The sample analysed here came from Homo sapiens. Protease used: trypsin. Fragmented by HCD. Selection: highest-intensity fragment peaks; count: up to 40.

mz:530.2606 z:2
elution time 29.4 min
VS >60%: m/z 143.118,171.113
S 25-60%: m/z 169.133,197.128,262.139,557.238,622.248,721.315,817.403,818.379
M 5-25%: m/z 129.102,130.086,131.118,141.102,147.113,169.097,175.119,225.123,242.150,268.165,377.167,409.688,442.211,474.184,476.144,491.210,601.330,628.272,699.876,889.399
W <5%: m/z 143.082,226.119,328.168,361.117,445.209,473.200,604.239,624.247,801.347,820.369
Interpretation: AVAPVMNN[Deamidated]DK
Conf.: 0.98
Runners-up: none
Calculated monoisotopic mass: 1058.5066 Da
Precursor mass error: +0.0 ppm
Intensity explained: 87%
Backbone bonds with an ion: 8 of 9
Protein: Polyglutamylase complex subunit TTLL1 (TTLL1, O95922)
Identified fragments: 129.10 y1-H2O; 130.09 y1-NH3; 141.10 AP-CO internal; 143.12 a2; 147.11 y1; 169.10 AP internal; 169.13 PV-CO internal; 171.11 b2; 197.13 PV internal; 242.15 b3; 262.14 y2; 268.17 VAP internal; 328.17 PVM internal; 361.12 MNN[Deamidated] internal; 377.17 y3; 409.69 y7++; 442.21 PVMN internal; 445.21 y8++; 473.20 y4-H2O; 474.18 y4-NH3; 476.14 MNN[Deamidated]D internal; 491.21 y4; 557.24 PVMNN[Deamidated] internal; 604.24 y5-H2O; 622.25 y5; 721.32 y6; 801.35 y7-NH3; 818.38 y7; 889.40 y8